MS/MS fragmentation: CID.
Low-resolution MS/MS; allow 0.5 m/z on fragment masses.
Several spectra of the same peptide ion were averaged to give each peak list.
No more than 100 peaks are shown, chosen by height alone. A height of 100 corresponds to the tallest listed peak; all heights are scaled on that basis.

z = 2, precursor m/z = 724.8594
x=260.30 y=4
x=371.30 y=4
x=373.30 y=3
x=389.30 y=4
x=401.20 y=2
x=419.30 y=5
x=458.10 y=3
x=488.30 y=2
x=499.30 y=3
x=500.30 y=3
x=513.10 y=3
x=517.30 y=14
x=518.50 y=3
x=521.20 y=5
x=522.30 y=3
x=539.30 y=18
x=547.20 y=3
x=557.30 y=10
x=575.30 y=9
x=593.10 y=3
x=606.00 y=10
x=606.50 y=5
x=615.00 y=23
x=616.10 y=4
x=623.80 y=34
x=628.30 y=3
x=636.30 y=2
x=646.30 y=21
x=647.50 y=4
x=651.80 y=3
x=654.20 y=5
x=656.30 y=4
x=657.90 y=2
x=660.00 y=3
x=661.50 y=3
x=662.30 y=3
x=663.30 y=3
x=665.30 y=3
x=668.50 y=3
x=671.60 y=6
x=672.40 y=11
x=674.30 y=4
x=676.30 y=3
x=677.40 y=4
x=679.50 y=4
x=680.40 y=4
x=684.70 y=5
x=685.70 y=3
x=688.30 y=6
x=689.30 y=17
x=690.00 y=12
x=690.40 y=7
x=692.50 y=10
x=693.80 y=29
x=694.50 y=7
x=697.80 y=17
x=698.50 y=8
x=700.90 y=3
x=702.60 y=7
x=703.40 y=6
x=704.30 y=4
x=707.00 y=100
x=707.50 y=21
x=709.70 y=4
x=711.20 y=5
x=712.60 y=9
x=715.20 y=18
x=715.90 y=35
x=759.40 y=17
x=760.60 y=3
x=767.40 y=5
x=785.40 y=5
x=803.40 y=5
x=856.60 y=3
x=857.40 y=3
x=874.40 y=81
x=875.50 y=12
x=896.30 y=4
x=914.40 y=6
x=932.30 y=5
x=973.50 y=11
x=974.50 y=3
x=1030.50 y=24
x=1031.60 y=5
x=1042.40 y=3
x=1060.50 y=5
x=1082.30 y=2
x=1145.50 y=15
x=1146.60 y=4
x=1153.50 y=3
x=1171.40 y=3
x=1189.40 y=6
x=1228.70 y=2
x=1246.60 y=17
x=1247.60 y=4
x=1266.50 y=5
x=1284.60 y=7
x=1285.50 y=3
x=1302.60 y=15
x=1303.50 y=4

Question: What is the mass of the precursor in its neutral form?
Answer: Neutral mass: 1447.704 Da; formula: (m/z − 1.00728) × 2.

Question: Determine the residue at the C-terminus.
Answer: Lysine [K].

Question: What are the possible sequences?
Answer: {"TTTDGVDLEQEIK": "99%"}

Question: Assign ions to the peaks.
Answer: 260.30 -> y2+ | 389.30 -> y3+ | 401.20 -> b4-H2O+ | 458.10 -> b5-H2O+ | 499.30 -> y4-H2O+ | 500.30 -> y4-NH3+ | 517.30 -> y4+ | 547.20 -> a6+ | 557.30 -> b6-H2O+ | 575.30 -> b6+ | 615.00 -> y11-H2O++ | 623.80 -> y11++ | 628.30 -> y5-H2O+ | 646.30 -> y5+ | 672.40 -> b7-H2O+ | 715.90 -> parent-H2O++ | 759.40 -> y6+ | 760.60 -> y6+ iso1 | 785.40 -> b8-H2O+ | 803.40 -> b8+ | 874.40 -> y7+ | 875.50 -> y7+ iso1 | 914.40 -> b9-H2O+ | 932.30 -> b9+ | 973.50 -> y8+ | 974.50 -> y8+ iso1 | 1030.50 -> y9+ | 1031.60 -> y9+ iso1 | 1042.40 -> b10-H2O+ | 1060.50 -> b10+ | 1145.50 -> y10+ | 1146.60 -> y10+ iso1 | 1171.40 -> b11-H2O+ | 1189.40 -> b11+ | 1246.60 -> y11+ | 1247.60 -> y11+ iso1 | 1284.60 -> b12-H2O+ | 1302.60 -> b12+ | 1303.50 -> b12+ iso1